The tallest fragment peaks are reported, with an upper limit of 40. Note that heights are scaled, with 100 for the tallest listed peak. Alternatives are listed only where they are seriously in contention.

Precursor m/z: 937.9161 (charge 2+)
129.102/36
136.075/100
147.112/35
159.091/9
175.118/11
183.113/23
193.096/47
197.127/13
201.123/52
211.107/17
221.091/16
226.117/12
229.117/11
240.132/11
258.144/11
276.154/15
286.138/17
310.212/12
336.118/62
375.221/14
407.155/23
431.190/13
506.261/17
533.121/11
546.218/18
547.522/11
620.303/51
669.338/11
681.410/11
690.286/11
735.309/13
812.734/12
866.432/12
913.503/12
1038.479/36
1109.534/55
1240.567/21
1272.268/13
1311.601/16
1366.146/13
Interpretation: EVGYDAMAGDFVNMVEK, 99%
Formula: C81H123N19O28S2; Error: -2.7 ppm; Protein: 60 kDa heat shock protein, mitochondrial (HSPD1, P10809); Observed mass: 1873.818 Da; Order not shown by the fragments: E1-V2, Y4-D5, G9-D10, F11-V12
What each peak is:
* 129.102 = y1-H2O
* 136.075 = imm. Y
* 147.112 = y1
* 193.096 = int GY-CO
* 201.123 = a2
* 211.107 = b2-H2O
* 221.091 = int GY
* 229.117 = b2
* 258.144 = a3
* 276.154 = y2
* 286.138 = b3
* 336.118 = int GYD
* 375.221 = y3
* 407.155 = int GYDA
* 431.190 = b4-H2O
* 506.261 = y4
* 546.218 = b5-H2O
* 620.303 = y5
* 866.432 = y7
* 1038.479 = y9
* 1109.534 = y10
* 1240.567 = y11
* 1311.601 = y12

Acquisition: organism=Homo sapiens. Conditions of this sample: material: colon mucosa biopsy (sigmoid); clinical group: ulcerative colitis (non-inflamed tissue); method: nanoLC C18, Q Exactive Plus, positive DDA, label-free. Fragmentation was carried out by HCD.